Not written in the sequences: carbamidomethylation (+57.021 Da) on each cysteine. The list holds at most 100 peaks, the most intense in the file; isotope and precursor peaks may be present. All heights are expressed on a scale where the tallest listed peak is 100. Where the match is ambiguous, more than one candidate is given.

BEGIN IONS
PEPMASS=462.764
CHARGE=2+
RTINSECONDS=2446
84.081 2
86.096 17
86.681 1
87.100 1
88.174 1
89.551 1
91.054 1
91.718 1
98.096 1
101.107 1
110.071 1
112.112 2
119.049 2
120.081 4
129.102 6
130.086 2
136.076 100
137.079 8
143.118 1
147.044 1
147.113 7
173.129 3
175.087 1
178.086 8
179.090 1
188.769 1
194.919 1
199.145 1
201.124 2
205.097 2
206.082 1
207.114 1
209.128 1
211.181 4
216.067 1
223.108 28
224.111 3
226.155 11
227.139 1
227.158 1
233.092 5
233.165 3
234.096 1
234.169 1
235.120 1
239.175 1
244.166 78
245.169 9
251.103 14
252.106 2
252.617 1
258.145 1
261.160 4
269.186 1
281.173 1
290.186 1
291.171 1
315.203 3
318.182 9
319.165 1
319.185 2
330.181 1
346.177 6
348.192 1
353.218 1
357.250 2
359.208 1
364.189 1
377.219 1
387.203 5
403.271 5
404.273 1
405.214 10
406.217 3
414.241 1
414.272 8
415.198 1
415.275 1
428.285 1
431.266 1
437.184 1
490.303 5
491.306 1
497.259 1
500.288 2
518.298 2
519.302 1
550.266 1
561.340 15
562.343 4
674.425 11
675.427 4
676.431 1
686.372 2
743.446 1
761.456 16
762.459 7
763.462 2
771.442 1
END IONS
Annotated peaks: 84.08 = imm K-17; 86.10 = imm L/I; 87.10 = imm L/I isotope; 101.11 = imm K; 120.08 = imm F; 129.10 = y1-18; 130.09 = y1-17; 136.08 = imm Y; 137.08 = imm Y isotope; 147.11 = y1; 173.13 = internal-SL-28; 201.12 = internal-SL; 205.10 = internal-FG; 223.11 = a2; 224.11 = a2 isotope; 226.16 = y2-18; 227.14 = y2-17; 227.16 = y2-18 isotope; 233.09 = b2-18; 233.17 = internal-LF-28; 234.10 = b2-18 isotope; 234.17 = internal-LF-28 isotope; 244.17 = y2; 245.17 = y2 isotope; 251.10 = b2; 252.11 = b2 isotope; 261.16 = internal-LF; 281.17 = y5^2+; 318.18 = internal-LFG; 319.19 = internal-LFG isotope; 330.18 = internal-SLF-18; 346.18 = b3-18; 348.19 = internal-SLF; 357.25 = y3; 364.19 = b3; 405.21 = internal-SLFG; 406.22 = internal-SLFG isotope; 414.27 = y4; 415.28 = y4 isotope; 431.27 = internal-LFGI; 550.27 = b5-18; 561.34 = y5; 562.34 = y5 isotope; 674.43 = y6; 675.43 = y6 isotope; 676.43 = y6 2nd isotope; 743.45 = y7-18; 761.46 = y7; 762.46 = y7 isotope; 763.46 = y7 2nd isotope
Candidate: YSLFGIPK, probability 50%; YSIFGIPK, probability 50%

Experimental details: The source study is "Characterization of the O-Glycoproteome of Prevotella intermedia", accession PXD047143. Organism of origin: Prevotella intermedia ATCC 25611 = DSM 20706. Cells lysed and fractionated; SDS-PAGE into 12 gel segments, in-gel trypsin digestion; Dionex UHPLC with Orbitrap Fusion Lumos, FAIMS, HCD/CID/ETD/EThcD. Sample details: strain: ATCC 25611. Proteolytic enzyme: trypsin. Measured on Orbitrap Fusion Lumos.